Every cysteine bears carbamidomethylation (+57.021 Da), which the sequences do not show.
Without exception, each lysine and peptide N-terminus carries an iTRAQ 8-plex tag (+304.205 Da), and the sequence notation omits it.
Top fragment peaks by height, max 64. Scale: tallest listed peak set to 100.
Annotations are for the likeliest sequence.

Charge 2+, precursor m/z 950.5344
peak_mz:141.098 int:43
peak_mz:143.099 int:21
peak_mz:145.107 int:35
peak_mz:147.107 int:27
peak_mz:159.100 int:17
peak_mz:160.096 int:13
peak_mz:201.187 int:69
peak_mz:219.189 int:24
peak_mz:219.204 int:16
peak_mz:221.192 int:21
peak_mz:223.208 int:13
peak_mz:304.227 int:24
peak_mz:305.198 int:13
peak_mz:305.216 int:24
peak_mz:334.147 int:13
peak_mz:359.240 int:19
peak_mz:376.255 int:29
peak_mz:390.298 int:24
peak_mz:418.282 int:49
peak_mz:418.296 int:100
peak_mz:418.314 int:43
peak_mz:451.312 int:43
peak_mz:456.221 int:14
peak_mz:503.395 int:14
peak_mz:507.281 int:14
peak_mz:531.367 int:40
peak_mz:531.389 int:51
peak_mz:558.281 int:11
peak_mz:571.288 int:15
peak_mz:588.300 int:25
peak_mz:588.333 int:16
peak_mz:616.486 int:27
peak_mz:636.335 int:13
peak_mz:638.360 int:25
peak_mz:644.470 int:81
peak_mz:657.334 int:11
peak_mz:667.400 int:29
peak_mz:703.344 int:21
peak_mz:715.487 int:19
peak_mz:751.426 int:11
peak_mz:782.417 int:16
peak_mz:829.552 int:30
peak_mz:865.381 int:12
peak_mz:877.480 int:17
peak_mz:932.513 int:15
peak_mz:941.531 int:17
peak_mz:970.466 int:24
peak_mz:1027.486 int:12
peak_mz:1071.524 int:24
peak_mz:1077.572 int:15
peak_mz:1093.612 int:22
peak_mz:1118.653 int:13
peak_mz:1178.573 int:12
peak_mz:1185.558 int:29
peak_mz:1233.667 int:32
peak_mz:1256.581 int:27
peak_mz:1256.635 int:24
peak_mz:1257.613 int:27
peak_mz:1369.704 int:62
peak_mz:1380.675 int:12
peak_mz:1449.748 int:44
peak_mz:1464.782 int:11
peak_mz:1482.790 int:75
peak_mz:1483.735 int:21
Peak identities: 390.298 (a1), 418.296 (b1), 451.312 (y1), 503.395 (a2), 531.389 (b2), 644.470 (b3), 667.400 (y3), 782.417 (y4), 829.552 (b5), 941.531 (parent-H2O++), 970.466 (y6), 1071.524 (y7), 1118.653 (b8), 1185.558 (y8), 1233.667 (b9), 1369.704 (y10), 1449.748 (b11), 1464.782 (y11-H2O), 1482.790 (y11)
Ranked matches:
1) ILIANTGMDTDK, 99%
Mods: only the fixed ones | Theoretical neutral mass: 1899.0597 Da | Bond coverage: 9 of 11 | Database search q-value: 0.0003 | Source protein: T-complex protein 1 subunit beta (Cct2, P80314) | Observed mass: 1899.054 Da

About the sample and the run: Species sampled: Mus musculus. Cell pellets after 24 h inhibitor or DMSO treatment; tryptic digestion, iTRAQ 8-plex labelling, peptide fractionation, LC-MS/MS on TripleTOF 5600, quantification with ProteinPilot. Experimental condition: material: cultured fibroblast cells; time: 24 h treatment; medium: DMEM with 10% fetal bovine serum; mixed in run: normal NIH-3T3 and Ras-transformed NIH-3T3 cells treated with vehicle (DMSO), geldanamycin, PU-H71 or pochoxime A. Digest: trypsin. Instrument used: TripleTOF 5600.